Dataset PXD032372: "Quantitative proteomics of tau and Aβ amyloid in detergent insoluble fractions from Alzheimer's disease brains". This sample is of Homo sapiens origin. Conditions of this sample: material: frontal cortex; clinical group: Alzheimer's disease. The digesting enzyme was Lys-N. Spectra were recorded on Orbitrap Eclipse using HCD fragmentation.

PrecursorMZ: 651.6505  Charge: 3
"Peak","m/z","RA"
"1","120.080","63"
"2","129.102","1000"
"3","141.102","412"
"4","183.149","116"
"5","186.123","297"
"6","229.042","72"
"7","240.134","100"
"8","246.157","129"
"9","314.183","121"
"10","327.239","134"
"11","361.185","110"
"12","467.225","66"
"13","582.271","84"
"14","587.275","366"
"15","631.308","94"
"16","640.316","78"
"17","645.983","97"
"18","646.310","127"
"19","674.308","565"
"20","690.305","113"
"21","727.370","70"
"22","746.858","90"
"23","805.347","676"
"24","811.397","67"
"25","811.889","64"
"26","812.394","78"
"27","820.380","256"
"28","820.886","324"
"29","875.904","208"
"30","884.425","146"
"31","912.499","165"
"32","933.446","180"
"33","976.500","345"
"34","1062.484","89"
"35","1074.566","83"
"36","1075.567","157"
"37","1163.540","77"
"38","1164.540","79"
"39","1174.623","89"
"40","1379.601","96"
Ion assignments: 120.08 (immonium F), 186.12 (b1), 246.16 (y2), 314.18 (b2), 361.19 (y3), 467.23 (y8(2+)), 582.27 (y10(2+)), 587.28 (y5), 631.31 (b10-H2O(2+)), 640.32 (b10(2+)), 645.98 (precursor-NH3(3+)), 674.31 (y6), 690.31 (y12(2+)), 746.86 (y13(2+)), 805.35 (y7), 820.38 (y14(2+)), 820.89 (y14(2+) 13C), 875.90 (y15-NH3(2+)), 884.43 (y15(2+)), 933.45 (y8), 1062.48 (y9), 1163.54 (y10), 1164.54 (y10 13C), 1379.60 (y12)
Rank 1: [+57.0215]-KQFLSETEKMSPEDRA
P(correct): 60%
Also possible: K[+57.0215]QFLSETEKMSPEDRA, 25%
Measured neutral mass: 1951.930 Da